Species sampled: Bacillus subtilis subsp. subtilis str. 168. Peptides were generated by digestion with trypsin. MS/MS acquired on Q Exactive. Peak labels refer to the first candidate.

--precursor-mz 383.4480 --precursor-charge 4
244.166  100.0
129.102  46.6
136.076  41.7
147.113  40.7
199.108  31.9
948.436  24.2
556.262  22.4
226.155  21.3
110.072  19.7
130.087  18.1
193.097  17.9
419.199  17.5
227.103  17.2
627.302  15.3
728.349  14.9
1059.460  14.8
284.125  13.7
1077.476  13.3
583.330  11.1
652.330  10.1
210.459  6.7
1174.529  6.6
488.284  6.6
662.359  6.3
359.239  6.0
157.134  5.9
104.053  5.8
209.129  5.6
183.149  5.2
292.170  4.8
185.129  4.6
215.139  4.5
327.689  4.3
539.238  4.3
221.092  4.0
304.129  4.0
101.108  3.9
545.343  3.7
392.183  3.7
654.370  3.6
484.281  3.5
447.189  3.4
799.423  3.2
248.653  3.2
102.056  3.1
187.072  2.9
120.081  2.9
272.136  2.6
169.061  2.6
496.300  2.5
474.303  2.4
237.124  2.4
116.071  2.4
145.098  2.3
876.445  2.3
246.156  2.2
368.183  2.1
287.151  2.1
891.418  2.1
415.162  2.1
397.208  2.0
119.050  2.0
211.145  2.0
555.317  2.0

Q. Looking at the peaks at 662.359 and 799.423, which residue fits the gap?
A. The two peaks differ by 137.064; this matches histidine (H), residue mass 137.059.

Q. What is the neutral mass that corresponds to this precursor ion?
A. 1529.763 Da, which is the difference m/z − 1.00728 multiplied by 4.

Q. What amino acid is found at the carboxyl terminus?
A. K, lysine.

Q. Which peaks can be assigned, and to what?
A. Imm-K (101.108); Imm-E (102.056); Imm-H (110.072); Imm-F (120.081); y1-H2O (129.102); y1-NH3 (130.087); Imm-Y (136.076); y1 (147.113); a2 (183.149); b2 (211.145); y2-H2O (226.155); y2 (244.166); int. PEG (284.125); b4 (397.208); int. PEGY (447.189); int. HFRD (556.262); y5 (662.359); y6 (799.423)

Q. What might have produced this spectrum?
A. LPEGYTAHFRDPK
Match confidence: firm
Other candidates: nothing close

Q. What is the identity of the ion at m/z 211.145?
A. It is b2 at m/z 211.145: the first 2 residues (LP), charge 1+.

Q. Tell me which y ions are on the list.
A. y1, y2, y5 and y6.

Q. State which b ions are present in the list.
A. b2 and b4.